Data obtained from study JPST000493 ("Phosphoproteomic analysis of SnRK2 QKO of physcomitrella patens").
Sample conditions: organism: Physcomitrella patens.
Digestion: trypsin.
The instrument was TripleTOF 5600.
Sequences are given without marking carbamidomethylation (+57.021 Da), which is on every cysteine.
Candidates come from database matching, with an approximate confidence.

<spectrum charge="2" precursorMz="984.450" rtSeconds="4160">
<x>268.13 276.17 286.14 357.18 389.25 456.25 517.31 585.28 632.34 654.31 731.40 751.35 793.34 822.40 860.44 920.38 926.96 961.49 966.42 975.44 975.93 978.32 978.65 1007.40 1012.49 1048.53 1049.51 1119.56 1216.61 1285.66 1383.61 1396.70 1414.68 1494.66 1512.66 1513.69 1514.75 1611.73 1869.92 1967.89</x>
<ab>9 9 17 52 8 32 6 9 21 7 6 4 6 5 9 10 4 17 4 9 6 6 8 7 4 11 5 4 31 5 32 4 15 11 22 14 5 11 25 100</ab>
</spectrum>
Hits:
  [Acetyl]-ATAAVES[Phospho]PASTEVDQLTR (0.99)
Modifications: acetylation on the N-terminus and phosphorylation on S7
Molecular formula: C78H131N22O35P
Bond coverage: 14 of 17
Neutral mass: 1966.885 Da
Order taken from the database: A1-A3, T17-R18
What each peak is:
y2 276.17
y3 389.25
y4 517.31
y5 632.34
y6 731.40
y7 860.44
y8 961.49
y9 1048.53
y10 1119.56
y11 1216.61
y12 1383.61
y13 1512.66
y14 1611.73
b3 286.14
b4 357.18
b5 456.25
b6 585.28
b9 920.38
b10 1007.40
y12-H3PO4 1285.66
y13-H3PO4 1414.68
y13-H2O 1494.66
b3-H2O 268.13
b7-H3PO4 654.31
b8-H3PO4 751.35
b9-H3PO4 822.40
precursor-H2O 2+ 975.44
precursor-NH3 2+ 975.93
precursor 1967.89